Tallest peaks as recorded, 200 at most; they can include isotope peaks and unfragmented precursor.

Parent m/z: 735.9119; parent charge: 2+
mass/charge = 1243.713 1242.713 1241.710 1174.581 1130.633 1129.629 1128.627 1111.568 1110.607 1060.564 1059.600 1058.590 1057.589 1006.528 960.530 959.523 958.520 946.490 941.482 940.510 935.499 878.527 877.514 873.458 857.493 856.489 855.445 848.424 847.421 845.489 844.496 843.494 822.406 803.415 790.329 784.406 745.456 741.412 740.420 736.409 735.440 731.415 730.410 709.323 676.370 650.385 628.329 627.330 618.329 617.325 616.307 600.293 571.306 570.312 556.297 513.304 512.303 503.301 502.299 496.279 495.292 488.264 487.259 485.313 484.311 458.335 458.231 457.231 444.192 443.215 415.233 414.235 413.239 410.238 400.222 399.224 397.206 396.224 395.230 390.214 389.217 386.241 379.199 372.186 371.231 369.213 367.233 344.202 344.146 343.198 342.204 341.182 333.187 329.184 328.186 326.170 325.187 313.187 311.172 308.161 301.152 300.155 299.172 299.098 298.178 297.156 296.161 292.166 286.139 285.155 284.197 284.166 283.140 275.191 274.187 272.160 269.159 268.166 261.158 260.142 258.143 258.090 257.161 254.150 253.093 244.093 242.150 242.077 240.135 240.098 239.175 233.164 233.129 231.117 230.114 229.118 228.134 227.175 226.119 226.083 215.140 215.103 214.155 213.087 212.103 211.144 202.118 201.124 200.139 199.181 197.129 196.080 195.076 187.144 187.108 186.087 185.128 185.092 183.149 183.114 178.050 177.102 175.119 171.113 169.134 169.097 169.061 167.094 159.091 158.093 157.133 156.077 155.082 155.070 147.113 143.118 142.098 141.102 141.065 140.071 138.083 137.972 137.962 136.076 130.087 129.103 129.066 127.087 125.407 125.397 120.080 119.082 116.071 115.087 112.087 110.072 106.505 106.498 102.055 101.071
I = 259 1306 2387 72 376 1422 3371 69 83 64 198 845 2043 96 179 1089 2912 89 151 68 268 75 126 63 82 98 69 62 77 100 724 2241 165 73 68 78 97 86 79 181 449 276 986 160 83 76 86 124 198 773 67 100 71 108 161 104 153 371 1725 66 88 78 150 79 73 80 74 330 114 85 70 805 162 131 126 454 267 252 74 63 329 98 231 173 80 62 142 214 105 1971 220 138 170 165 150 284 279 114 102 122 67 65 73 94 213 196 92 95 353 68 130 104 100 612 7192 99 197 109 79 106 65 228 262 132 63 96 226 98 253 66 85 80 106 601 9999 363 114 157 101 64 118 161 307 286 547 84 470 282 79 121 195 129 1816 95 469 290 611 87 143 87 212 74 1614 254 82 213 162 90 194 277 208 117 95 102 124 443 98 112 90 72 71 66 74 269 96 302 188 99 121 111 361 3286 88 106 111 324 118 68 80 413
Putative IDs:
- TQIAVDLLDLDVR (0.99)
Mods: none
Calculated mass: 1469.8090 Da
Mass error: +0.2 ppm
Intensity explained: 73%
Cleavages seen: 11 of 12
Interpreted peaks: 101.07: immonium Q | 112.09: immonium R-NH3 | 143.12: internal-AV-CO | 157.13: internal-IA-CO | 158.09: y1-NH3 | 171.11: internal-AV | 175.12: y1 | 185.13: internal-IA | 187.11: internal-VD-CO | 199.18: internal-LL-CO | 201.12: internal-DL-CO | 202.12: a2 | 212.10: b2-H2O | 213.09: b2-NH3 | 214.16: internal-QI-CO | 215.10: internal-VD | 227.18: internal-LL | 229.12: internal-DL | 230.11: b2 | 231.12: b2 M+1 | 242.15: internal-QI | 257.16: y2-NH3 | 274.19: y2 | 275.19: y2 M+1 | 284.20: internal-IAV | 286.14: internal-AVD | 313.19: internal-QIA | 325.19: b3-H2O | 326.17: b3-NH3 | 328.19: internal-VDL | 342.20: internal-DLL | 343.20: b3 | 344.15: internal-DLD | 344.20: b3 M+1 | 372.19: y3-NH3 | 386.24: a4 | 389.22: y3 | 396.22: b4-H2O | 397.21: b4-NH3 | 399.22: internal-IAVD | 414.24: b4 | 443.22: internal-DLDV | 457.23: internal-DLLD | 458.23: internal-DLLD M+1 | 495.29: b5-H2O | 496.28: b5-NH3 | 502.30: y4 | 503.30: y4 M+1 | 617.33: y5 | 618.33: y5 M+1 | 730.41: y6 | 731.42: y6 M+1 | 741.41: b7 | 843.49: y7 | 844.50: y7 M+1 | 940.51: y8-H2O | 958.52: y8 | 959.52: y8 M+1 | 960.53: y8 M+2 | 1057.59: y9 | 1058.59: y9 M+1 | 1059.60: y9 M+2 | 1110.61: y10-H2O | 1128.63: y10 | 1129.63: y10 M+1 | 1130.63: y10 M+2 | 1241.71: y11 | 1242.71: y11 M+1 | 1243.71: y11 M+2

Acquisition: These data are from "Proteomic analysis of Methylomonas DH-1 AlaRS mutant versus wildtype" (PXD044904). Taxon: Methylomonas sp. Digestion: trypsin. How were the spectra acquired? On Q Exactive Plus, using HCD.